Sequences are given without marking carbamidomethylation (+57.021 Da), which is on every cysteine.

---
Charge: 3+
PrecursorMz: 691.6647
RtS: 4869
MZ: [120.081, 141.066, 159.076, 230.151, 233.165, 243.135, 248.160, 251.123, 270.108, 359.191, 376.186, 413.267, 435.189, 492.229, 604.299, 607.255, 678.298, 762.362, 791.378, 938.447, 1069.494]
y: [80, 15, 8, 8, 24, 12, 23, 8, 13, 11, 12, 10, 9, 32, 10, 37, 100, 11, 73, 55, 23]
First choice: GTEFIDVLEMFLADDETK
Match confidence: very strong, 99%
Molecular formula: C92H141N19O33S
Calculated monoisotopic mass: 2071.9660 Da
Explained intensity: 91%
Bonds covered: 10 of 17
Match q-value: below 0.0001
From protein: Succinate--CoA ligase [ADP-forming] subunit alpha (sucD, Q57AX3)
Position in protein: 191-208
Organism: Brucella abortus
Neutral mass: 2071.972 Da
Order not shown by the fragments: G1-T2, E3-F4, I5-V7, L8-E9, D15-E16, T17-K18
Peak assignments:
| m/z | ion |
|---|---|
| 120.081 | imm. F |
| 141.066 | b2-H2O+ |
| 159.076 | b2+ |
| 230.151 | y2-H2O+ |
| 243.135 | int(LE) |
| 248.160 | y2+ |
| 270.108 | b3-H2O+ |
| 359.191 | y3-H2O+ |
| 376.186 | int(FID) |
| 435.189 | b4+ |
| 492.229 | y4+ |
| 607.255 | y5+ |
| 678.298 | y6+ |
| 762.362 | b7+ |
| 791.378 | y7+ |
| 938.447 | y8+ |
| 1069.494 | y9+ |

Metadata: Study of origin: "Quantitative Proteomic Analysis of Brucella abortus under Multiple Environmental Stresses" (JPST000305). The material is from Brucella abortus. Cleaved with trypsin. Run on Q Exactive.